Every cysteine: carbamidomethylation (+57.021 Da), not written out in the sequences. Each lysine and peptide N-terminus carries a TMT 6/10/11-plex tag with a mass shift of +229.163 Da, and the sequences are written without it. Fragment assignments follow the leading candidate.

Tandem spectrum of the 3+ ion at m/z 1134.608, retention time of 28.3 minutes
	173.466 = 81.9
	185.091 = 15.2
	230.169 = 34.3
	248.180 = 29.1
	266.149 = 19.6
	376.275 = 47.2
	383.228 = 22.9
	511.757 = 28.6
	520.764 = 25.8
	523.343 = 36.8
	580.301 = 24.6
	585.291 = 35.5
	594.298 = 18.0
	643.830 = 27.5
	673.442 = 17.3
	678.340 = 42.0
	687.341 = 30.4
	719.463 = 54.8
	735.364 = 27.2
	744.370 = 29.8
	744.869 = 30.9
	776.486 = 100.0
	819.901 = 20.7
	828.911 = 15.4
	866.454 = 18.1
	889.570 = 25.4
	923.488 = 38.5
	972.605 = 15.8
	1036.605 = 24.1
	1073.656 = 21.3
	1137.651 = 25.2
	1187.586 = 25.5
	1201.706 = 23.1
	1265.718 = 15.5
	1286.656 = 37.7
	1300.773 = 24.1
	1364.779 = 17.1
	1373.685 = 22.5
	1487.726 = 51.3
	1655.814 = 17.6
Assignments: 376.275 -> y1 +K; 523.343 -> y2 +F; 719.463 -> y4 +PV; 776.486 -> y5 +G; 889.570 -> y6 +L; 1036.605 -> y7 +M[Oxidation]; 1137.651 -> y8 +T; 1265.718 -> y9 +Q; 1364.779 -> y10 +V; 866.454 -> b5; 520.764 -> b7++ +SS; 1187.586 -> b8 +F; 594.298 -> b8++; 1286.656 -> b9 +V; 643.830 -> b9++; 1373.685 -> b10 +S; 687.341 -> b10++; 1487.726 -> b11 +N; 744.370 -> b11++; 1655.814 -> b13 +PA; 972.605 -> y7-CH4SO; 1073.656 -> y8-CH4SO; 1201.706 -> y9-CH4SO; 1300.773 -> y10-CH4SO; 511.757 -> b7-H2O++; 585.291 -> b8-H2O++; 678.340 -> b10-H2O++; 735.364 -> b11-H2O++; 819.901 -> b13-NH3++; 185.091 -> int. PS; 266.149 -> int. PAP; 383.228 -> int. PSVV; 230.169 -> whole tag; 744.869 -> b11++ iso1
Top candidate: QLHEESSFVSNPAPSVVVQTM[Oxidation]LGPVFK
Confidence in the match: confident, 99%
PTMs: oxidation on M21
Calculated monoisotopic mass: 3400.8107 Da
Share of listed intensity explained: 83%
Backbone bonds with an ion: 16 of 26
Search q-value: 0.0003
Residues the ladder does not order: Q1-E5, P12-A13, P14-V17, P24-V25

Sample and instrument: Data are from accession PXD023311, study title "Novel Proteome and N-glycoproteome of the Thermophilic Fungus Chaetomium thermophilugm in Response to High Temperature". The sample analysed here came from Thermochaetoides thermophila. Proteins were digested with trypsin. The mass spectrometer used was Q Exactive Plus, with HCD as the fragmentation method.